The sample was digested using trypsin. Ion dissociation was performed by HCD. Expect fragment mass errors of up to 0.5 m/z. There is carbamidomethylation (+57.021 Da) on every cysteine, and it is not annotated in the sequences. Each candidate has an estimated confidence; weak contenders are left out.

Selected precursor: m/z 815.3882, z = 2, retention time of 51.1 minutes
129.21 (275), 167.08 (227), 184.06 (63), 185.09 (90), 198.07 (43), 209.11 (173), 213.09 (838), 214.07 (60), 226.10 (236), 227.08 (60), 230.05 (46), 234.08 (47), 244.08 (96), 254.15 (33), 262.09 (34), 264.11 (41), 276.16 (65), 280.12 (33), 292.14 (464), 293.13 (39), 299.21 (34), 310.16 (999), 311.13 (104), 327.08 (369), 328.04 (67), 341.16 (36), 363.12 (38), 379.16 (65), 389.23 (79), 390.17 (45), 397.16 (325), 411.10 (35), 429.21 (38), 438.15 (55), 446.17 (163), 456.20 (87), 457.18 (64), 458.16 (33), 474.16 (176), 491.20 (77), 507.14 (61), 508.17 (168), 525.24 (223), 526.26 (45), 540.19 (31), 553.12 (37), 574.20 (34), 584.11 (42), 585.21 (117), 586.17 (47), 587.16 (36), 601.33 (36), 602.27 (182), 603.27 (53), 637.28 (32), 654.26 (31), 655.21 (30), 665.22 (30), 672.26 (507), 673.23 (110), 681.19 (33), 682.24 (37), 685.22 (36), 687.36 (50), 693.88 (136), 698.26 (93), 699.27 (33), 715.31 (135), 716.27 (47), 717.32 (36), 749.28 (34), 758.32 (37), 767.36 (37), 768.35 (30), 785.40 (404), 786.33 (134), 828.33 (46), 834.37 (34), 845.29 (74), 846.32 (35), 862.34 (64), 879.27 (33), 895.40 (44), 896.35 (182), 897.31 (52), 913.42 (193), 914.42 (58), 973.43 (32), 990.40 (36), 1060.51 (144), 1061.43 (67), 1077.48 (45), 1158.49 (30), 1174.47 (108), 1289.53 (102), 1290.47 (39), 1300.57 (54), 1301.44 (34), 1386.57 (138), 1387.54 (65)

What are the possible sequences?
{"DKPDNFQLFQSPHG": "99%"}

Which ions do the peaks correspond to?
* 213.09 = y2
* 226.10 = b2-H2O
* 244.08 = b2
* 292.14 = y3-H2O
* 310.16 = y3
* 341.16 = b3
* 379.16 = y4-H2O
* 397.16 = y4
* 438.15 = b4-H2O
* 456.20 = b4
* 507.14 = y5-H2O
* 508.17 = y5-NH3
* 525.24 = y5
* 526.26 = y5 isotope
* 553.12 = b5-NH3
* 654.26 = y6-H2O
* 672.26 = y6
* 673.23 = y6 isotope
* 693.88 = y12++
* 717.32 = b6
* 767.36 = y7-H2O
* 785.40 = y7
* 786.33 = y7 isotope
* 828.33 = b7-NH3
* 845.29 = b7
* 846.32 = b7 isotope
* 895.40 = y8-H2O
* 896.35 = y8-NH3
* 897.31 = y8-NH3 isotope
* 913.42 = y8
* 914.42 = y8 isotope
* 1060.51 = y9
* 1061.43 = y9 isotope
* 1077.48 = a9
* 1174.47 = y10
* 1289.53 = y11
* 1290.47 = y11 isotope
* 1386.57 = y12
* 1387.54 = y12 isotope

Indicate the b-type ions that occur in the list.
b2, b3, b4, b6 and b7.

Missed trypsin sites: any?
No site was missed.